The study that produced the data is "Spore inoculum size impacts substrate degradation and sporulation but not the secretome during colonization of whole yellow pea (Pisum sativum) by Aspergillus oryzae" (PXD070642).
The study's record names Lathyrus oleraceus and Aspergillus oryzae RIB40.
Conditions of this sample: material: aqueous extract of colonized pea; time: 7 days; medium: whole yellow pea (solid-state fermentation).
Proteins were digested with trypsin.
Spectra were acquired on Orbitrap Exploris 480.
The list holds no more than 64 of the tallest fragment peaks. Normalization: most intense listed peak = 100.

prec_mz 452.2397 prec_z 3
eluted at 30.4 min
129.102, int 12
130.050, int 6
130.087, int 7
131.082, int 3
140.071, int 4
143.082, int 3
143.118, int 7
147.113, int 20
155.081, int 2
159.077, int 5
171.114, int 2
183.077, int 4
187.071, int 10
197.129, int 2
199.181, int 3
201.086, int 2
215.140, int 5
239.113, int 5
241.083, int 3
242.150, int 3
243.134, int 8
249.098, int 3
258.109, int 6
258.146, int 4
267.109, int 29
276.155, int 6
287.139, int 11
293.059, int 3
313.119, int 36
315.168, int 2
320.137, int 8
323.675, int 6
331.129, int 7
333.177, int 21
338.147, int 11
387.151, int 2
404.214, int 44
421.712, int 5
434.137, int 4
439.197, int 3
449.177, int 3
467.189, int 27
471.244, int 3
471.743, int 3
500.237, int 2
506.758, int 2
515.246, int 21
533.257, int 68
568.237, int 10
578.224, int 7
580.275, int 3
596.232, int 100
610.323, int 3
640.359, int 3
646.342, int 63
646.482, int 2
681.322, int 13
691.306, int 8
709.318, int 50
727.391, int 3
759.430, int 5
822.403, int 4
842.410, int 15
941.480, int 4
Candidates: {"TGIAAVN[+0.9840]STNHLR": "60%"}
Neutral mass: 1353.697 Da
Annotation:
131.082 a2+
159.077 b2+
421.712 y7++
471.244 y8++
471.743 y8++ iso1
506.758 y9++
610.323 b7-H2O+
640.359 y5+
727.391 y6+
842.410 y7+
941.480 y8+